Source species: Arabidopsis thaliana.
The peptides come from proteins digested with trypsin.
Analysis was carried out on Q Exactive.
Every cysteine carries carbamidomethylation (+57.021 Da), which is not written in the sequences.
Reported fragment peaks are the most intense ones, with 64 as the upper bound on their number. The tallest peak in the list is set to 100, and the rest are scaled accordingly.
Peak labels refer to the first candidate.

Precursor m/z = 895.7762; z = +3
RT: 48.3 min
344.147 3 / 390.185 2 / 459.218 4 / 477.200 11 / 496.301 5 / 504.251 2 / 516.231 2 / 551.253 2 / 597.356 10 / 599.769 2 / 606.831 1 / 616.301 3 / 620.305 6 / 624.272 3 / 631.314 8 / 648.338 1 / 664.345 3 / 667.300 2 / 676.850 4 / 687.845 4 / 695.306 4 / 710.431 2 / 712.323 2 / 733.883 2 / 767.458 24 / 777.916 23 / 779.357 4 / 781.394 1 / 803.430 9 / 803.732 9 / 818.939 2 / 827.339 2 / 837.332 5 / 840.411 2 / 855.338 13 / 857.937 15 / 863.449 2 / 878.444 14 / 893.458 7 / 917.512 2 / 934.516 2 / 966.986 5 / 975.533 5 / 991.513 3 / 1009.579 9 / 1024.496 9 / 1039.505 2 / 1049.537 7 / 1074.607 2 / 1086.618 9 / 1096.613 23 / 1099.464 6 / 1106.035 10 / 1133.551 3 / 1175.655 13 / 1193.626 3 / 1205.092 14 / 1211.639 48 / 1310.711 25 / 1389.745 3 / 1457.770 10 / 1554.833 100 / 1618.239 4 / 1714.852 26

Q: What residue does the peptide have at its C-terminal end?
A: Residue: arginine (R).

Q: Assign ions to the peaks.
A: 477.200 (internal PTYD); 496.301 (y4+); 597.356 (y5+); 620.305 (b5-H2O+); 624.272 (internal PTYDF); 695.306 (internal PTYDFA); 710.431 (y6+); 767.458 (y7+); 777.916 (y14++); 857.937 (y15++); 893.458 (y16++); 966.986 (y17++); 1009.579 (y9+); 1024.496 (y18++); 1096.613 (y10+); 1106.035 (y19++); 1193.626 (y11-H2O+); 1205.092 (y21++); 1211.639 (y11+); 1310.711 (y12+); 1457.770 (y13+); 1554.833 (y14+); 1714.852 (y15+)

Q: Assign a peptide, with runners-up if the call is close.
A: {"IYPTYDFACPFVDSLEGITHALR": "99%"}

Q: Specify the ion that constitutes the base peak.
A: The signal at m/z 1554.833 is annotated y14+: the last 14 residues (PFVDSLEGITHALR), charge 1+.

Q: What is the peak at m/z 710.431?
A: At m/z 710.431: y6+, corresponding to the last 6 residues (ITHALR), charge 1+.

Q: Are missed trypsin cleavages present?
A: None present.

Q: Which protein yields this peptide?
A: Glutamate--tRNA ligase, cytoplasmic (At5g26710, O82462), residues 389 to 411 (shared; other genes: 3).